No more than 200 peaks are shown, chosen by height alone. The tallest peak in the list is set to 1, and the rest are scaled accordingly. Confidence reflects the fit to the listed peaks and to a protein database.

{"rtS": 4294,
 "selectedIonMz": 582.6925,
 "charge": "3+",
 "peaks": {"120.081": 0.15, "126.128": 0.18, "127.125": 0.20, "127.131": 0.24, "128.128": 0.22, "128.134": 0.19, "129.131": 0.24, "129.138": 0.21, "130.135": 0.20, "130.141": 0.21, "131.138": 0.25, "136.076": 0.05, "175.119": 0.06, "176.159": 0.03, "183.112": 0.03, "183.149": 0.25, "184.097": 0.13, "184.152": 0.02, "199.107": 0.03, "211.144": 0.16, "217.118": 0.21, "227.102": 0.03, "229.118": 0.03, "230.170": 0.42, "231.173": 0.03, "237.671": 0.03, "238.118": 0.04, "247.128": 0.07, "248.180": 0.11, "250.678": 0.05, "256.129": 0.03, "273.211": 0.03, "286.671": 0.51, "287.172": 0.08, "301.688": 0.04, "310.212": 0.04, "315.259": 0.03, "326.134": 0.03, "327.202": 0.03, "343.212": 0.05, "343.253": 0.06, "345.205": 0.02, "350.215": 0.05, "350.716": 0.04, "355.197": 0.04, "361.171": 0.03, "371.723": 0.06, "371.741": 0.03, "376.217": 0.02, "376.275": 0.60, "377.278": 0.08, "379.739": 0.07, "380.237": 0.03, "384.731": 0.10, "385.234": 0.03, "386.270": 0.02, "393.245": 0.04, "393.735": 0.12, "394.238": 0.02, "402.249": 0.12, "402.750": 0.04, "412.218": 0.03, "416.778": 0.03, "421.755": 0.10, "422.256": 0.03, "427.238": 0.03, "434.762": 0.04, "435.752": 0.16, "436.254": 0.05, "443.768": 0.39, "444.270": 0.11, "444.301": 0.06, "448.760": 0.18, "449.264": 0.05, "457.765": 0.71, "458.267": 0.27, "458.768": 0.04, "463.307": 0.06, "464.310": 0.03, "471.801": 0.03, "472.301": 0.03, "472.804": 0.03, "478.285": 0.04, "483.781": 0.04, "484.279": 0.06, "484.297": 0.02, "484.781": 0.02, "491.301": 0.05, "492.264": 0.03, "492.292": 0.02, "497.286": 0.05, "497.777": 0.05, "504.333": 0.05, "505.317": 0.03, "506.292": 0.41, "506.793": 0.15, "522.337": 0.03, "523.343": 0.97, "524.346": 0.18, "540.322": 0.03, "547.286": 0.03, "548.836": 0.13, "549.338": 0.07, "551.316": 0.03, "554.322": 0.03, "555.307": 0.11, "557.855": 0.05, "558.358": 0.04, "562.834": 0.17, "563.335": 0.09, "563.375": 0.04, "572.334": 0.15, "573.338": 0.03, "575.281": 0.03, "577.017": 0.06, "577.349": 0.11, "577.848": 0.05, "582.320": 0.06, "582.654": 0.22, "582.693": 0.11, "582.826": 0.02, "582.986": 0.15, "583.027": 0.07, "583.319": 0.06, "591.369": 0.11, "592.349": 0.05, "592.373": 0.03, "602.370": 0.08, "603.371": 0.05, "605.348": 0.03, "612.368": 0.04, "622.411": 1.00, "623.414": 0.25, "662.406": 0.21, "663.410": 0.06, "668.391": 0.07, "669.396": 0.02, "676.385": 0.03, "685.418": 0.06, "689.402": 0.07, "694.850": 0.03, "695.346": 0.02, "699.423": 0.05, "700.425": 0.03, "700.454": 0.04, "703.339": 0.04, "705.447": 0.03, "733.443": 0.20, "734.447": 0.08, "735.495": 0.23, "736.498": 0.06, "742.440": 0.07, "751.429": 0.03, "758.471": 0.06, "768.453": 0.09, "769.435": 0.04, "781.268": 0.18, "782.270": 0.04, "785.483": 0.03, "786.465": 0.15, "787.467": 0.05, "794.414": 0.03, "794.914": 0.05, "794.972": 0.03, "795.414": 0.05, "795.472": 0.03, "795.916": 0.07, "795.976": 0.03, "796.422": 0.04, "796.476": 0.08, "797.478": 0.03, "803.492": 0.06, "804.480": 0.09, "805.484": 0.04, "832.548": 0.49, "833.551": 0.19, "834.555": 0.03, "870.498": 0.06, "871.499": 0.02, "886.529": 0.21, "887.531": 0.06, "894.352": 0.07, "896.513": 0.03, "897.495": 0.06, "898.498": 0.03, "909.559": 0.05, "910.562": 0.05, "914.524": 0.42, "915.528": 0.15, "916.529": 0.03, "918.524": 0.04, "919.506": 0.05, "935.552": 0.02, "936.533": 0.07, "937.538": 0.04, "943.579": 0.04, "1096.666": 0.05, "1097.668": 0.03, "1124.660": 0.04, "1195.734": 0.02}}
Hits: {"[TMT6plex]-RADLTQPIVFK[TMT6plex]": 0.99}
Precursor error: -2.8 ppm
Intensity explained: 65%
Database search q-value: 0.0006
From protein: GEO02494p1 (Dmel\CG42245, B7Z0I5)
Residues: 89-99
Measured neutral mass: 1745.056 Da
What each peak is: 120.08 is immonium F | 126.13 is reporter | 127.13 is reporter | 127.13 is reporter | 128.13 is reporter | 128.13 is reporter | 129.13 is reporter | 129.14 is reporter | 130.14 is reporter | 130.14 is reporter | 131.14 is reporter | 183.15 is int PI-CO | 184.15 is int PI-CO+i | 211.14 is int PI | 229.12 is int DL | 230.17 is intact tag | 231.17 is intact tag+i | 286.67 is b3^2 | 287.17 is b3^2+i | 310.21 is int PIV | 343.21 is b4^2 | 376.28 is y1 | 377.28 is y1+i | 384.73 is b5-H2O^2 | 385.23 is b5-H2O^2+i | 386.27 is b1 | 393.74 is b5^2 | 394.24 is b5^2+i | 416.78 is y5^2 | 448.76 is b6-H2O^2 | 449.26 is b6-H2O^2+i | 457.77 is b6^2 | 458.27 is b6^2+i | 458.77 is b6^2+2i | 497.29 is b7-H2O^2 | 497.78 is b7-NH3^2 | 506.29 is b7^2 | 506.79 is b7^2+i | 523.34 is y2 | 524.35 is y2+i | 554.32 is b3-H2O | 555.31 is b3-NH3 | 562.83 is b8^2 | 563.34 is b8^2+i | 572.33 is b3 | 573.34 is b3+i | 577.02 is precursor-NH3^3 | 577.35 is precursor-NH3^3+i | 582.69 is precursor^3 | 583.03 is precursor^3+i | 612.37 is b9^2 | 622.41 is y3 | 623.41 is y3+i | 668.39 is b4-NH3 | 669.40 is b4-NH3+i | 685.42 is b4 | 735.50 is y4 | 736.50 is y4+i | 758.47 is a5 | 768.45 is b5-H2O | 769.44 is b5-NH3 | 786.47 is b5 | 787.47 is b5+i | 832.55 is y5 | 833.55 is y5+i | 834.56 is y5+2i | 886.53 is a6 | 887.53 is a6+i | 896.51 is b6-H2O | 897.50 is b6-NH3 | 898.50 is b6-NH3+i | 914.52 is b6 | 915.53 is b6+i | 916.53 is b6+2i | 943.58 is y6-NH3 | 1096.67 is a8 | 1097.67 is a8+i | 1124.66 is b8

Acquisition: Origin (species): Drosophila melanogaster. Recorded for this sample: run type: fraction series; strain: w1118; material: thorax (skeletal muscle), male; mixed conditions: age 1 week and 8 weeks; fraction: 3. The digesting enzyme was trypsin. Precursors were fragmented using HCD; instrument: Orbitrap Fusion.